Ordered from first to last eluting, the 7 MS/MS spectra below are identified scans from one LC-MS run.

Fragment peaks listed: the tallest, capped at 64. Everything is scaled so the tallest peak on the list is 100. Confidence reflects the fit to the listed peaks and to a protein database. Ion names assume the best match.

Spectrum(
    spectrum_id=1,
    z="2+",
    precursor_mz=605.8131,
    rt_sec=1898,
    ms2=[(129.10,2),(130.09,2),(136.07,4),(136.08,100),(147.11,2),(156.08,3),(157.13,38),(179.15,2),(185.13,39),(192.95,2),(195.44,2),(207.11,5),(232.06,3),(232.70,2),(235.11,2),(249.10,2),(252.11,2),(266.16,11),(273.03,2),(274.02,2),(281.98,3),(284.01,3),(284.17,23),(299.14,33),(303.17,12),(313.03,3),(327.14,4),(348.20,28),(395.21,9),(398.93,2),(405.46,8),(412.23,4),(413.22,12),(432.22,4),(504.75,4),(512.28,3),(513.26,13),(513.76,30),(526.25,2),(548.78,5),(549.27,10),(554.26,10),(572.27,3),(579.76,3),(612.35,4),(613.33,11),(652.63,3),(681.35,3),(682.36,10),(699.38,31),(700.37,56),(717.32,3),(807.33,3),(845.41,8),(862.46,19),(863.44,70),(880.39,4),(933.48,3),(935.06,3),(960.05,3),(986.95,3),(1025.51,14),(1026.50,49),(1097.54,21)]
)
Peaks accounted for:
ion	m/z
y1-H2O	129.10
y1-NH3	130.09
Imm-Y	136.08
y1	147.11
a2	157.13
b2	185.13
internal AY-CO	207.11
internal AY	235.11
y2-H2O	266.16
y2	284.17
internal YY-CO	299.14
internal YY	327.14
b3	348.20
y3-H2O	395.21
y3	413.22
y7²⁺	432.22
y8-H2O²⁺	504.75
y4	512.28
y8²⁺	513.76
y9²⁺	549.27
y5	613.33
y6-H2O	682.36
y6	700.37
y7-H2O	845.41
y7	863.44
y8	1026.50
y9	1097.54
Top hit: LAYYSTVQ[Deamidated]HK
P(correct): 99%
Elemental formula: C56H83N13O17
Cleavages seen: 9 of 9
From protein: 4'-phosphopantetheine phosphatase (PANK4, Q9NVE7)
Order taken from the database: none

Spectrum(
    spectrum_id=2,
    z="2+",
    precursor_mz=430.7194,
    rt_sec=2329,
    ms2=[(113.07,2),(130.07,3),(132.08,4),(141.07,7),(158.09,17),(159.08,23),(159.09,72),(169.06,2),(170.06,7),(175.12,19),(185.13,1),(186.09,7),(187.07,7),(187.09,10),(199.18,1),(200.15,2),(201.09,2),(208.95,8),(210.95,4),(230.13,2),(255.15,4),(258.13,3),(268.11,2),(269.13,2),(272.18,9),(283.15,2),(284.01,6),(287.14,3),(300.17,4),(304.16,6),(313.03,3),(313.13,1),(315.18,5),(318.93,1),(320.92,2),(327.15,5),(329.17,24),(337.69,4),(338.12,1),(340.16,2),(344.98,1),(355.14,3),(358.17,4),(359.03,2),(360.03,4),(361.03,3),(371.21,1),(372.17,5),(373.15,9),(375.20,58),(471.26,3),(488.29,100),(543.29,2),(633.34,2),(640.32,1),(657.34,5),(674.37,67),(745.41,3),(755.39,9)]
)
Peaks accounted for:
ion	m/z
y1-NH3	158.09
a2	159.08
Imm-W	159.09
b2-H2O	169.06
y1	175.12
internal LA	185.13
b2	187.07
internal AE	201.09
internal AW-CO	230.13
internal AW	258.13
internal WL-CO	272.18
y2-NH3	287.14
internal WL	300.17
y2	304.16
y5-NH3²⁺	329.17
y5²⁺	337.69
b3-H2O	355.14
y3-NH3	358.17
internal AWL	371.21
b3	373.15
y3	375.20
y4-NH3	471.26
y4	488.29
y5-NH3	657.34
y5	674.37
y6	745.41
Top hit: N[Deamidated]AWLAER
P(correct): 99%
Elemental formula: C38H57N11O12
Cleavages seen: 6 of 6
From protein: 4'-phosphopantetheine phosphatase (PANK4, Q9NVE7)
Order taken from the database: none

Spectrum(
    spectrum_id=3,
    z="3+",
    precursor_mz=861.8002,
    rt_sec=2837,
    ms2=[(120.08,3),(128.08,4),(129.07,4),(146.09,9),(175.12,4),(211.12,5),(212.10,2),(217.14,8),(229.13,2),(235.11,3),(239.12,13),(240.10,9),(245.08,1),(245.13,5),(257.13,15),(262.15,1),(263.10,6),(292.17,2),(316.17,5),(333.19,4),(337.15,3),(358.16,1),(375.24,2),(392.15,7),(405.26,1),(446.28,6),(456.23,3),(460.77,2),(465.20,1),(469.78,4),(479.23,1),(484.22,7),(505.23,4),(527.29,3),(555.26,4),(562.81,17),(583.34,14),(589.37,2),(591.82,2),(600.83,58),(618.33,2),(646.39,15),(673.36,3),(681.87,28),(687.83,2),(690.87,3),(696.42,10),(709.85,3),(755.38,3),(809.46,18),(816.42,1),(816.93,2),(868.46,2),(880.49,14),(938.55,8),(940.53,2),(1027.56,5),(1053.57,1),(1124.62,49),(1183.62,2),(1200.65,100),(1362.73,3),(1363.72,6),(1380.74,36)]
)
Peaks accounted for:
ion	m/z
Imm-F	120.08
y1	175.12
internal PFA	316.17
y3	375.24
internal PFAY	479.23
y10²⁺	562.81
y5	589.37
y11-NH3²⁺	618.33
y6	646.39
y12-H2O²⁺	681.87
y12²⁺	690.87
y7	809.46
y8	880.49
y9	1027.56
y10	1124.62
y12-H2O	1362.73
y12-NH3	1363.72
y12	1380.74
Top hit: YWNKLQTLRQQPFAYGTLTVR
P(correct): 90%
Elemental formula: C120H183N33O31
Cleavages seen: 9 of 20
From protein: 4'-phosphopantetheine phosphatase (PANK4, Q9NVE7)
Order taken from the database: Y1-R9, T17-L18, T19-V20

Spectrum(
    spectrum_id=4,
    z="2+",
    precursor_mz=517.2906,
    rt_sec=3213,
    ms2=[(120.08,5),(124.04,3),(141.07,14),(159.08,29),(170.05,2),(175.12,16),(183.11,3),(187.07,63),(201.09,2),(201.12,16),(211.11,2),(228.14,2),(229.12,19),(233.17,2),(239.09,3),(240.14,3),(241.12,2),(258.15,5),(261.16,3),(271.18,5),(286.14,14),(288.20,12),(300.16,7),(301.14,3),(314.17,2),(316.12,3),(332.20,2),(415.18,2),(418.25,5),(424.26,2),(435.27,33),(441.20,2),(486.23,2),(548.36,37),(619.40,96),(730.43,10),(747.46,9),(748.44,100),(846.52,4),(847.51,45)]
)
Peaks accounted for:
ion	m/z
Imm-F	120.08
a2	159.08
y1	175.12
b2	187.07
internal Q[Deamidated]A	201.09
internal EV-CO	201.12
internal EV-H2O	211.11
internal EV	229.12
internal LF-CO	233.17
a3	258.15
internal LF	261.16
y2-NH3	271.18
b3	286.14
y2	288.20
internal VQ[Deamidated]A	300.16
internal Q[Deamidated]AL	314.17
internal ALF	332.20
b4	415.18
y3-NH3	418.25
y7²⁺	424.26
y3	435.27
b5	486.23
y4	548.36
y5	619.40
y6	748.44
y7	847.51
Top hit: GEVQ[Deamidated]ALFLR
P(correct): 99%
Elemental formula: C47H76N12O14
Cleavages seen: 7 of 8
From protein: 4'-phosphopantetheine phosphatase (PANK4, Q9NVE7)
Order taken from the database: G1-E2

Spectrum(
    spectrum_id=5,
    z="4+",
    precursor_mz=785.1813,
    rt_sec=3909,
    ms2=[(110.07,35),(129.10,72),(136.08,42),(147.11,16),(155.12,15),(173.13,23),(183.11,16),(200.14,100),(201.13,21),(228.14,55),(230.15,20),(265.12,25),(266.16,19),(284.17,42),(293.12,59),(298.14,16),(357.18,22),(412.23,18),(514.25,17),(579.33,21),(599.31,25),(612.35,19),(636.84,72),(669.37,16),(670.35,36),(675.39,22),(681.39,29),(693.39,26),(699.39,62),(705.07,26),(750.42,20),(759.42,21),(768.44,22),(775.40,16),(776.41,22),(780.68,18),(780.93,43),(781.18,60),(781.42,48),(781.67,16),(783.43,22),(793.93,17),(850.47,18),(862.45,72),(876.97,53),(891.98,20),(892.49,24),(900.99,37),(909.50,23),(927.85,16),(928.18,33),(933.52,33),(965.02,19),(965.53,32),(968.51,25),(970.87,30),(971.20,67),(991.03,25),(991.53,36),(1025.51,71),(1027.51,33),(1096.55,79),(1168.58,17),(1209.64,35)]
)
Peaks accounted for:
ion	m/z
Imm-H	110.07
y1-H2O	129.10
Imm-Y	136.08
y1	147.11
internal SL-CO	173.13
internal SL-H2O	183.11
a2	200.14
internal SL	201.13
b2	228.14
internal TK	230.15
y2-H2O	266.16
y2	284.17
b3	357.18
y3	412.23
b10²⁺	579.33
y5	612.35
b11²⁺	636.84
y11²⁺	669.37
b6	670.35
b19³⁺	681.39
b12²⁺	693.39
y6	699.39
b20³⁺	705.07
b21³⁺	759.42
precursor-H2O⁴⁺	780.68
precursor-NH3⁴⁺	780.93
precursor-NH3⁴⁺+i	781.18
precursor-NH3⁴⁺+2i	781.42
precursor-NH3⁴⁺+3i	781.67
b15²⁺	793.93
b16²⁺	850.47
y7	862.45
y16²⁺	876.97
b17-H2O²⁺	891.98
b17-NH3²⁺	892.49
b17²⁺	900.99
b25³⁺	909.50
y25³⁺	927.85
y25³⁺+i	928.18
y17²⁺	933.52
y26³⁺	970.87
y26³⁺+i	971.20
y18²⁺	991.03
y18²⁺+i	991.53
y8	1025.51
y9	1096.55
y10	1209.64
Top hit: NLENAKRFAIDIGGSLTKLAYYSTVQHK
P(correct): 99%
Elemental formula: C141H225N39O42
Cleavages seen: 18 of 27
From protein: 4'-phosphopantetheine phosphatase (PANK4, Q9NVE7)
Order taken from the database: N1-L2, N4-K6, R7-I10, G13-S15, T24-V25

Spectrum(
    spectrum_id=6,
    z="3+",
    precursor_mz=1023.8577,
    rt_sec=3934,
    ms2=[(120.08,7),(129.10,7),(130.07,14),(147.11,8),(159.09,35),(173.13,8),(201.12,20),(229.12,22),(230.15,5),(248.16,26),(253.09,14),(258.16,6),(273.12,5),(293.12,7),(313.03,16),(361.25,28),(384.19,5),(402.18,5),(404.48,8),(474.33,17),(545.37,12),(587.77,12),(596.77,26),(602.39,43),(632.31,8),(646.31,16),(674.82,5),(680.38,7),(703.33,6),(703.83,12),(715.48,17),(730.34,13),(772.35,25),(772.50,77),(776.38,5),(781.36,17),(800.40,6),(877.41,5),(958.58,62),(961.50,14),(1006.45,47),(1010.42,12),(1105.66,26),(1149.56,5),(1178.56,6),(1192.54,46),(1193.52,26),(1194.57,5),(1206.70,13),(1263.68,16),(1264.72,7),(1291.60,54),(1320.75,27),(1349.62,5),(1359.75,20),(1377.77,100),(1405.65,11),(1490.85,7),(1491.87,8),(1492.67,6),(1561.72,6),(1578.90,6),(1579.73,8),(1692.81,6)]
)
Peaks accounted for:
ion	m/z
Imm-F	120.08
y1-H2O	129.10
y1	147.11
Imm-W	159.09
a2	201.12
b2	229.12
y2-H2O	230.15
y2	248.16
internal GGGT	273.12
y3	361.25
y4	474.33
y5	545.37
b9-H2O²⁺	587.77
b9²⁺	596.77
y6	602.39
b10²⁺	646.31
b11²⁺	674.82
y14-H2O²⁺	680.38
b12²⁺	703.33
y7	715.48
b6	730.34
y8	772.50
b14-H2O²⁺	781.36
b7	877.41
y9	958.58
b8	1006.45
y10	1105.66
b9	1192.54
y11	1206.70
b10	1291.60
y14-H2O	1359.75
y14	1377.77
b12	1405.65
y15	1490.85
b13	1492.67
b15	1692.81
Top hit: VETEDRFEWVGGSSIGGGTFWGLGALLTK
P(correct): 99%
Elemental formula: C140H209N35O43
Cleavages seen: 22 of 28
From protein: 4'-phosphopantetheine phosphatase (PANK4, Q9NVE7)
Order taken from the database: V1-E2, T3-R6

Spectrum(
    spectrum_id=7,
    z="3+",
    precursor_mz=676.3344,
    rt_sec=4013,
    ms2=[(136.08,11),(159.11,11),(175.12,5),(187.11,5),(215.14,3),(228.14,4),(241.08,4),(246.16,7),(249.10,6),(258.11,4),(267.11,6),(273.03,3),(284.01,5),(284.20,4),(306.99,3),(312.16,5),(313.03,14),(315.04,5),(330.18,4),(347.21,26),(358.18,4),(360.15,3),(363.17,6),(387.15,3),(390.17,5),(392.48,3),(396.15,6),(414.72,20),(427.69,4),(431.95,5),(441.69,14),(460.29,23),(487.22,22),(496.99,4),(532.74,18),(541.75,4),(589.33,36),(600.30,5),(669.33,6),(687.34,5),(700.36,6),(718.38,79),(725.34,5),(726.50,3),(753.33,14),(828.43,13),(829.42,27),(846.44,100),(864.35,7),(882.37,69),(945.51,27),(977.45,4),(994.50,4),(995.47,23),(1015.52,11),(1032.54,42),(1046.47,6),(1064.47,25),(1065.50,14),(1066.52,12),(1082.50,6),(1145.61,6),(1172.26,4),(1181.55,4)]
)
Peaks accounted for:
ion	m/z
Imm-Y	136.08
internal SV-CO	159.11
y1	175.12
internal SV	187.11
internal IT	215.14
internal VQ	228.14
y2	246.16
b2-H2O	249.10
internal QE	258.11
b2	267.11
y3-NH3	330.18
y3	347.21
internal PPY	358.18
internal QEE	387.15
internal PYE	390.17
b3	396.15
y7-H2O²⁺	414.72
b7²⁺	441.69
y4	460.29
internal EPPY	487.22
b9-H2O²⁺	532.74
b9²⁺	541.75
y5	589.33
internal PPYEI	600.30
internal PPYEIS	687.34
y6-H2O	700.36
y6	718.38
b6	753.33
y7-H2O	828.43
y7-NH3	829.42
y7	846.44
b7-H2O	864.35
b7	882.37
y8	945.51
b8-H2O	977.45
y9-NH3	1015.52
y9	1032.54
b9-H2O	1064.47
b10	1181.55
Top hit: EHEPPYEISVQEEITAR
P(correct): 99%
Elemental formula: C88H135N23O32
Cleavages seen: 13 of 16
From protein: 4'-phosphopantetheine phosphatase (PANK4, Q9NVE7)
Order taken from the database: E1-H2, P4-Y6

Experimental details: Organism of origin: Homo sapiens. The proteins were cleaved with trypsin. Which fragmentation method? HCD.